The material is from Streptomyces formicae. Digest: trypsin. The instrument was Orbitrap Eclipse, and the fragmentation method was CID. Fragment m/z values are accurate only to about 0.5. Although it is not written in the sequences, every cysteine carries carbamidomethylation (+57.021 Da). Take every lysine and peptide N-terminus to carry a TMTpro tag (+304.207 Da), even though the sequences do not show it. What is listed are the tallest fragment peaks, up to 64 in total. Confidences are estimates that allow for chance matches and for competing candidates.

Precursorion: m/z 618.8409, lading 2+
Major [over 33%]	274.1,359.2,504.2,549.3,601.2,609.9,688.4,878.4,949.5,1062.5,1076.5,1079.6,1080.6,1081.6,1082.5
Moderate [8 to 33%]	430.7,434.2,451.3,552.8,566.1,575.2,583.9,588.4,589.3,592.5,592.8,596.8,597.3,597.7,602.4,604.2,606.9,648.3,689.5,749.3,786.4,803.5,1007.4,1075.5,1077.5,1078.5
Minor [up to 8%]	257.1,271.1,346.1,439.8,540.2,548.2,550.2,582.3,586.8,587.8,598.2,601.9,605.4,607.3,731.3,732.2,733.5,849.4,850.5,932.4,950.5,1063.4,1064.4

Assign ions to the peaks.
y6: 688.4
b2: 549.3
p-H2O²⁺: 609.9
b5: 878.4
b6: 949.5
y3: 359.2
b7: 1062.5
y7: 803.5
b1: 434.2
y7-NH3: 786.4
b3: 648.3
y6 iso1: 689.5
b4: 749.3
y5: 589.3
b7 iso1: 1063.4
b2 iso1: 550.2
b6-NH3: 932.4
y2-NH3: 271.1
b6 iso1: 950.5
b4-H2O: 731.3

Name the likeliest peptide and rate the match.
1. EDVTEAIR	very strong, 99%

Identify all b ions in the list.
b1, b2, b3, b4, b5, b6 and b7.

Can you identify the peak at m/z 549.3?
Peak m/z 549.3 -> b2: the first 2 residues (ED), charge 1+.

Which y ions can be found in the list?
y3, y5, y6 and y7.